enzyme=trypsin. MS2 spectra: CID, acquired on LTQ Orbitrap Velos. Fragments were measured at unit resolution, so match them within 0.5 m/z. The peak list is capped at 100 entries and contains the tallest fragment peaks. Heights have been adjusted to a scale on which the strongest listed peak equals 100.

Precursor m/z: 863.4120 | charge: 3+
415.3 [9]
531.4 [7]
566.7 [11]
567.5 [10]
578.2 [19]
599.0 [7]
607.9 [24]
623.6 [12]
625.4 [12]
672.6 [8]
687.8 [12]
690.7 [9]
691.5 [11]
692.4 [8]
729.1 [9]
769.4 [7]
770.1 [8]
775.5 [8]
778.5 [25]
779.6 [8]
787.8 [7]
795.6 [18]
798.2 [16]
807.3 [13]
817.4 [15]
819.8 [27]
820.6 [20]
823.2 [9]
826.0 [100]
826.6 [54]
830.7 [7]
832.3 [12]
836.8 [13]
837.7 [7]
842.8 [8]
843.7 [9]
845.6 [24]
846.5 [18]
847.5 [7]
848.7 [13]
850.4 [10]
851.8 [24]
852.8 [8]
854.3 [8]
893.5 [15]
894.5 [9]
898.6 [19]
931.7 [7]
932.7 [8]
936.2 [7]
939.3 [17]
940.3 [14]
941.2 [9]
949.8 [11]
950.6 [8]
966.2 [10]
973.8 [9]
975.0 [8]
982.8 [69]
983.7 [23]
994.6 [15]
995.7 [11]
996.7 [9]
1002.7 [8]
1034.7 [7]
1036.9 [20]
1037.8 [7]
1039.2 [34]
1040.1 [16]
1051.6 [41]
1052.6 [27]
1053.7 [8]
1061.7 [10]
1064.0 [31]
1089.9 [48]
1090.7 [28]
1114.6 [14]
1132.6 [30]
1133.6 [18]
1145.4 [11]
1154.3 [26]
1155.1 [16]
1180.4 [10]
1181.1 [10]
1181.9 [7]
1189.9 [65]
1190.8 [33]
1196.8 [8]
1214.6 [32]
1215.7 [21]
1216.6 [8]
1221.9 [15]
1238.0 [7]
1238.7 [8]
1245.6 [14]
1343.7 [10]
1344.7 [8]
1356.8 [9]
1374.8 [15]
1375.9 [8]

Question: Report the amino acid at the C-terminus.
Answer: Lysine, i.e. K.

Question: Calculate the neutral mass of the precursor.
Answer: The neutral mass is 2587.214 Da, from (m/z − 1.00728) × 3.

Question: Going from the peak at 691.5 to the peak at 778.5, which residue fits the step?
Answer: A gap of 87.0 fits serine (S), residue mass 87.0.

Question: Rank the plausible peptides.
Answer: {"LPAETISADYALEYGTDSLYMHK": "99%"}

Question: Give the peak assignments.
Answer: y3 415.3, b10^2+ 531.4, y4 578.2, y10^2+ 607.9, b12^2+ 623.6, b6 625.4, y11^2+ 672.6, y5 691.5, y12^2+ 729.1, b14^2+ 769.4, y6 778.5, y6 isotope 779.6, b15^2+ 798.2, y22^3+ 826.0, b16^2+ 848.7, y7 893.5, y7 isotope 894.5, b9 898.6, y16^2+ 939.3, b18^2+ 949.8, y17^2+ 982.8, y8 994.6, y8 isotope 995.7, y18^2+ 1039.2, y9 1051.6, y9 isotope 1052.6, y19^2+ 1089.9, b11-18 1114.6, b11 1132.6, b11 isotope 1133.6, y20^2+ 1154.3, y21^2+ 1189.9, y10 1214.6, y10 isotope 1215.7, b22^2+ 1221.9, y22^2+ 1238.0, y11 1343.7, y11 isotope 1344.7, b13-18 1356.8, b13 1374.8, b13 isotope 1375.9

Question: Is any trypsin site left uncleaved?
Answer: No missed cleavages.

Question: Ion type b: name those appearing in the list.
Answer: b6, b9, b10, b11, b12, b13, b14, b15, b16, b18 and b22.

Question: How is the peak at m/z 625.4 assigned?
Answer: Ion: b6. m/z: 625.4. Corresponds to the first 6 residues (LPAETI), charge 1+.